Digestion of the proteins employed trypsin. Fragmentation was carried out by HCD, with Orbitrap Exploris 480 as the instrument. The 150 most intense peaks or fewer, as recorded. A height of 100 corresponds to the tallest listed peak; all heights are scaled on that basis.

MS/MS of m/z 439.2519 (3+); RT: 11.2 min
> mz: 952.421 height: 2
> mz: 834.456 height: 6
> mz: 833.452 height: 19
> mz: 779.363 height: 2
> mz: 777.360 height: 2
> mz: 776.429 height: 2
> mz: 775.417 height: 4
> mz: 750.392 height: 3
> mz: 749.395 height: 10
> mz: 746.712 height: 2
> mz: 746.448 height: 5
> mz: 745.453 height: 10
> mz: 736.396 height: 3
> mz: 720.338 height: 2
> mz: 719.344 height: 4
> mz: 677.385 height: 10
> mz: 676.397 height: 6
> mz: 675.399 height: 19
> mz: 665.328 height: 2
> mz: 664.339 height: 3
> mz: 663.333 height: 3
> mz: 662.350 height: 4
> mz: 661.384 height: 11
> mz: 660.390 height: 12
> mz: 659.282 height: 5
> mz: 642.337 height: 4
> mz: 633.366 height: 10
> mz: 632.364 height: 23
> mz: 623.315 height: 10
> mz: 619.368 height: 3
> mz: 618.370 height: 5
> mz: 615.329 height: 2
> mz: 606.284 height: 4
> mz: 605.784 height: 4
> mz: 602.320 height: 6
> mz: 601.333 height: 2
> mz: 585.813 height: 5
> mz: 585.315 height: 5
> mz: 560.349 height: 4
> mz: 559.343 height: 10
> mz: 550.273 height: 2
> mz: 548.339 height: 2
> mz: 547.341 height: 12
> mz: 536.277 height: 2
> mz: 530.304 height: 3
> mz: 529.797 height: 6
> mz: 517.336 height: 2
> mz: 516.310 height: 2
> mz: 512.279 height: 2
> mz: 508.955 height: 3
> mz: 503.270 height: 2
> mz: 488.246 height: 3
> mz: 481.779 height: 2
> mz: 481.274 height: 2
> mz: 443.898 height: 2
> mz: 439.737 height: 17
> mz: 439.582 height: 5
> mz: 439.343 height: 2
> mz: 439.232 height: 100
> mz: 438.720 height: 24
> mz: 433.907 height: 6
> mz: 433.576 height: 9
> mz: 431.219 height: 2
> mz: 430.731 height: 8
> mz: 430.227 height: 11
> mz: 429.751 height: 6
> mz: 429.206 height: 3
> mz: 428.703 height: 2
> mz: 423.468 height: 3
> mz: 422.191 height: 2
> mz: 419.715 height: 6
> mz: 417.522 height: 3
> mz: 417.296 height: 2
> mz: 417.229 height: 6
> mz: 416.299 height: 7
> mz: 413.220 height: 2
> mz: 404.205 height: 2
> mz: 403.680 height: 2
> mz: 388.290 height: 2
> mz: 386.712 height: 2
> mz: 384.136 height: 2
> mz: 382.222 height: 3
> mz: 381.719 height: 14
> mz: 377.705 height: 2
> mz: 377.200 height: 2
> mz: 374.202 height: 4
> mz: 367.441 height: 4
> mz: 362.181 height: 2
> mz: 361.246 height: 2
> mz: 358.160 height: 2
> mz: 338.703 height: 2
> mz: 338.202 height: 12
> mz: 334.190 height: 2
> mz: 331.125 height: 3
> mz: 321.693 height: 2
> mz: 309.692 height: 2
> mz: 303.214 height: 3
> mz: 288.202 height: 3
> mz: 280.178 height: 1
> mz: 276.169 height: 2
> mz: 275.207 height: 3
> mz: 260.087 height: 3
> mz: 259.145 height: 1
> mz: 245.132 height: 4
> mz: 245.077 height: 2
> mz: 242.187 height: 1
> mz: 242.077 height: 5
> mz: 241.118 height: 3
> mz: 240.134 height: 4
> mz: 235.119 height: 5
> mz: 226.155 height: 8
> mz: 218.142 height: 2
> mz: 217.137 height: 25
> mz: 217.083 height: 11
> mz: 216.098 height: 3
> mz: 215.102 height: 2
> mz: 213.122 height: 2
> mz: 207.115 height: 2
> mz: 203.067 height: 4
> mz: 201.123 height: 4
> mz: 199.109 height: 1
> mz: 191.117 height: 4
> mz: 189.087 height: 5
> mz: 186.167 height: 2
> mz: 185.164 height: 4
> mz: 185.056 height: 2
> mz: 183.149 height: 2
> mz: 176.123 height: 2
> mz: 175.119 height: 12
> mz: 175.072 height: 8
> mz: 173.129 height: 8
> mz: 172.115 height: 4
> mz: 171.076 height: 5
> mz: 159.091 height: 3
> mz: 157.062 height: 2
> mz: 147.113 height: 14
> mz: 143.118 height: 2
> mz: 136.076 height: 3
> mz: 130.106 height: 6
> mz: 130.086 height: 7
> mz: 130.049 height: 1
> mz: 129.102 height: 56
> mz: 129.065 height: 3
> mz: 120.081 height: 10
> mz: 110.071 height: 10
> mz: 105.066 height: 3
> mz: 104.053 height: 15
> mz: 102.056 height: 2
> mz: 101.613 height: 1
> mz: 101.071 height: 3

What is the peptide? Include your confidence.
KEPKPLSNQFK
Certainty: secure, 99%
Could also be: none

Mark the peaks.
Q immonium (101.07), E immonium (102.06), F immonium (120.08), y1-H2O (129.10), y1-NH3 (130.09), y1-H2O iso1 (130.11), y1 (147.11), b2-H2O (240.13), b2-NH3 (241.12), y2-H2O (276.17), y7++ (417.23), parent-NH3+++ (433.58), parent-NH3+++ iso1 (433.91), y8++ (481.27), y8++ iso1 (481.78), b9-NH3++ (503.27), y9++ (529.80), y9++ iso1 (530.30), y4 (536.28), b10++ (585.32), b10++ iso1 (585.81), y5-NH3 (606.28), y5 (623.32), y6 (736.40), y7 (833.45), y7 iso1 (834.46)

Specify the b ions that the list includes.
b10.

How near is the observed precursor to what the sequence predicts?
We calculate m/z 439.2505, so the error is +3.3 ppm.

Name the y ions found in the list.
y1, y4, y5, y6, y7, y8 and y9.